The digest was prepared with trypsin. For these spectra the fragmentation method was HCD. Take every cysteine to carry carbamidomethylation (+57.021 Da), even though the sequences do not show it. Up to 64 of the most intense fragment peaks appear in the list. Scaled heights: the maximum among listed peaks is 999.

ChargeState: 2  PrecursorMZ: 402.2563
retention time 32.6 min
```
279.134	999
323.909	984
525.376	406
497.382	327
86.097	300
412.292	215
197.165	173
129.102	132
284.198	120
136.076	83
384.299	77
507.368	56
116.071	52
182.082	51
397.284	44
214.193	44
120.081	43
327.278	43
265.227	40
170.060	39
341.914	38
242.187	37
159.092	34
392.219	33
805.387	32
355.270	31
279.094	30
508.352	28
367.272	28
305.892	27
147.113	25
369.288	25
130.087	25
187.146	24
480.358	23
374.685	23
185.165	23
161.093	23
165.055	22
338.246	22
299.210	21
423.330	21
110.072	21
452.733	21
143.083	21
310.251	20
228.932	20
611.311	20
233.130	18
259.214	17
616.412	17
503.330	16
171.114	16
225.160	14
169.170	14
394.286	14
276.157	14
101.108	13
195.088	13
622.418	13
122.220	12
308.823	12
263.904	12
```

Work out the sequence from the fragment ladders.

For precursor m/z 402.2563 and charge 2+: neutral mass 802.498 Da.

Take water plus a proton (19.018) as the start and read the y series from the C-terminus:
y1 182.082: +163.064 = Y
y2 279.134: +97.052 = P
y3 392.219: +113.085 = L/I
Going from the last y ion to the whole peptide (MH+): 411.29 = residues left unassigned

Series: b; read from: N-terminus; start: a proton (1.007):
b2 242.187: +241.180 = a gap that could be K + L/I
b3 299.210: +57.023 = G
b4 412.292: +113.082 = L/I
b5 525.376: +113.084 = L/I
End of the b ladder to MH+ - H2O: 260.12 = a gap that could be L/I + M(+15.99), or P + Y

Result: <gap 241.180>GLLPY, incomplete where a mass is shown. Read L as L or I.

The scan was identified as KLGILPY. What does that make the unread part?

KL weighs 241.179, for the gap of 241.180.
The whole peptide comes to 802.495 Da, against 802.498 measured.

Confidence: 0.98
Ion assignments: 182.082 = y1, 279.134 = y2, 392.219 = y3, 242.187 = b2, 299.210 = b3, 412.292 = b4, 525.376 = b5, 225.160 = b2-NH3, 394.286 = b4-H2O, 507.368 = b5-H2O, 508.352 = b5-NH3, 101.108 = a1, 214.193 = a2, 384.299 = a4, 497.382 = a5, 171.114 = internal LG, 284.198 = internal LGI, 397.284 = internal LGIL, 86.097 = imm L/I, 136.076 = imm Y